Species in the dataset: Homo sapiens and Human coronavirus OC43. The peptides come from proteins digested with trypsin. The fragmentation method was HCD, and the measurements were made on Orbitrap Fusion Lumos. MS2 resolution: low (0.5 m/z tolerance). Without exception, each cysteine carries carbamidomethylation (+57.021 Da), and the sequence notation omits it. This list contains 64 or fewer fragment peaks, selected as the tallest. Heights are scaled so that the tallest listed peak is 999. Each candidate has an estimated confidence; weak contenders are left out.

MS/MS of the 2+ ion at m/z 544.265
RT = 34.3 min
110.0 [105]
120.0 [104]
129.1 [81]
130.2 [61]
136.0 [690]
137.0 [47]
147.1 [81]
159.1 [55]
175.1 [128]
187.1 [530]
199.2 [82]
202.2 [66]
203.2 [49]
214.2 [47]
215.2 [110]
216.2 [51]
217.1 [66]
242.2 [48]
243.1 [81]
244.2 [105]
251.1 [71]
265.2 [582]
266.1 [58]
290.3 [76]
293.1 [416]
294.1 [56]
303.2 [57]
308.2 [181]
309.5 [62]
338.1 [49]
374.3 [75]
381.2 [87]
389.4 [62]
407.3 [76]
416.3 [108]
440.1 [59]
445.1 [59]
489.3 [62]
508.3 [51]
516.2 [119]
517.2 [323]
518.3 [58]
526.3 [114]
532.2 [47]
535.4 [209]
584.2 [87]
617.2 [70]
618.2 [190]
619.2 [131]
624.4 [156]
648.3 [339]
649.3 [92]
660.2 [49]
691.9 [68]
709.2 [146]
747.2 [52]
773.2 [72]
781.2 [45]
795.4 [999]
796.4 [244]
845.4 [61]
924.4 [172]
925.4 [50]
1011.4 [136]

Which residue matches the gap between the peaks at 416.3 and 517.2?
The distance between the peaks is 100.9, which fits the residue mass of threonine (T), 101.0.

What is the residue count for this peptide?
Peptide length = 8 residues.

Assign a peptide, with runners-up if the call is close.
YEFMTIQR - 0.99

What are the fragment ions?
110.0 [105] none
120.0 [104] immonium F
129.1 [81] none
130.2 [61] none
136.0 [690] none
137.0 [47] none
147.1 [81] none
159.1 [55] none
175.1 [128] y1+
187.1 [530] none
199.2 [82] none
202.2 [66] none
203.2 [49] none
214.2 [47] none
215.2 [110] none
216.2 [51] none
217.1 [66] none
242.2 [48] none
243.1 [81] none
244.2 [105] none
251.1 [71] none
265.2 [582] a2+
266.1 [58] none
290.3 [76] none
293.1 [416] b2+
294.1 [56] none
303.2 [57] y2+
308.2 [181] none
309.5 [62] none
338.1 [49] none
374.3 [75] none
381.2 [87] none
389.4 [62] none
407.3 [76] none
416.3 [108] y3+
440.1 [59] b3+
445.1 [59] none
489.3 [62] none
508.3 [51] none
516.2 [119] none
517.2 [323] y4+
518.3 [58] y4+ isotope
526.3 [114] none
532.2 [47] none
535.4 [209] prec-H2O++
584.2 [87] none
617.2 [70] none
618.2 [190] none
619.2 [131] none
624.4 [156] none
648.3 [339] y5+
649.3 [92] y5+ isotope
660.2 [49] none
691.9 [68] none
709.2 [146] none
747.2 [52] none
773.2 [72] none
781.2 [45] none
795.4 [999] y6+
796.4 [244] y6+ isotope
845.4 [61] none
924.4 [172] y7+
925.4 [50] y7+ isotope
1011.4 [136] none

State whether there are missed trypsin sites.
Missed sites: 0.

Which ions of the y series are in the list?
y1, y2, y3, y4, y5, y6 and y7.

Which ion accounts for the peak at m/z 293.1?
At m/z 293.1: b2+, corresponding to the first 2 residues (YE), charge 1+.